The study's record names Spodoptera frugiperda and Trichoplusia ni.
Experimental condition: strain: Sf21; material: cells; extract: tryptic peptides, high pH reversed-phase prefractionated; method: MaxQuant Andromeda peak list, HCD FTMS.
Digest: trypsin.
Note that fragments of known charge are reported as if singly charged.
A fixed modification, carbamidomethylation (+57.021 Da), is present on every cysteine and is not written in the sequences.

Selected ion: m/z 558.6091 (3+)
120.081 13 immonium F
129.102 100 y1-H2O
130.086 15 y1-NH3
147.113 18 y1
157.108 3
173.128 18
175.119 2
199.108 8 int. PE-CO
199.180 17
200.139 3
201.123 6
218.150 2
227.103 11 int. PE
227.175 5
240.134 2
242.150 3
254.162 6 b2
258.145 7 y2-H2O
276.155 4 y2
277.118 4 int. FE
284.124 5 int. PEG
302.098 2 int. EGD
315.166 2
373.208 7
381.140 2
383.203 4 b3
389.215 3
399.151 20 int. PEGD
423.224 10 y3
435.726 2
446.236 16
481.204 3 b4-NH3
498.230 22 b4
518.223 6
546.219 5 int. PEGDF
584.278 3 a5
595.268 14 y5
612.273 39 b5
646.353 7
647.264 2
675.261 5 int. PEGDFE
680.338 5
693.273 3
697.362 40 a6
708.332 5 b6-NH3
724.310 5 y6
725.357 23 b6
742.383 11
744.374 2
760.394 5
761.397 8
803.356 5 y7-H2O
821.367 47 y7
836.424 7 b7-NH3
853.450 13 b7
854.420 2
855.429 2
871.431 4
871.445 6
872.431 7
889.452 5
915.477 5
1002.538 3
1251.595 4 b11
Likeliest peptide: RPEDNLKPEGDFEK (firm)
Modified residues: none
Calculated monoisotopic mass: 1672.8057 Da
Error: -0.1 ppm
Intensity explained: 72%
Precursor neutral mass: 1672.805 Da